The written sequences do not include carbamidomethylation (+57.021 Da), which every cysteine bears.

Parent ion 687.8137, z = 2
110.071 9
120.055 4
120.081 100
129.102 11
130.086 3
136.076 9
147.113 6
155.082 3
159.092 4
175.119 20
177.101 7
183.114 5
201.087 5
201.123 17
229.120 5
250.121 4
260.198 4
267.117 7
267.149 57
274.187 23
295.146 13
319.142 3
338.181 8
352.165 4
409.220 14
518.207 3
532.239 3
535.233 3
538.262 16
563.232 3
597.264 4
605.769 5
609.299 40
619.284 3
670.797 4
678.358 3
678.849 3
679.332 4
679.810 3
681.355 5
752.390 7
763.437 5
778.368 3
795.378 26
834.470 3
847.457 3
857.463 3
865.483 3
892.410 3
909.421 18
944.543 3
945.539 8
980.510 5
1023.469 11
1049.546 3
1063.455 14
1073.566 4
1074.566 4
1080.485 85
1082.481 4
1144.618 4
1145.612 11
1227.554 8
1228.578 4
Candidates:
1. FFGNNWAEAYR, very high, 99%
Elemental formula: C65H83N17O17
Calculated mass: 1373.6153 Da
Mass error: -1.8 ppm
Explained intensity: 67%
From protein: NADP-dependent oxidoreductase domain-containing protein (F2P81_012215, A0A6A4SMQ3)
Organism: Scophthalmus maximus
Ions assigned: 120.081 is imm. F, 136.076 is imm. Y, 159.092 is imm. W, 175.119 is y1, 201.087 is internal AE, 267.149 is a2, 295.146 is b2, 319.142 is internal FGN, 338.181 is y2, 352.165 is b3, 409.220 is y3, 538.262 is y4, 605.769 is y10-NH3++, 609.299 is y5, 795.378 is y6, 909.421 is y7, 1023.469 is y8, 1063.455 is y9-NH3, 1080.485 is y9, 1227.554 is y10

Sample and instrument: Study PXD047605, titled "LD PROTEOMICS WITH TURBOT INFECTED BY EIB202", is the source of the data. Sample: Scophthalmus maximus. Experimental condition: material: liver lipid droplets; time: 48 hours post-injection; treatment: PBS injection (control). Proteolytic enzyme: trypsin. Instrument: Q Exactive HF, HCD.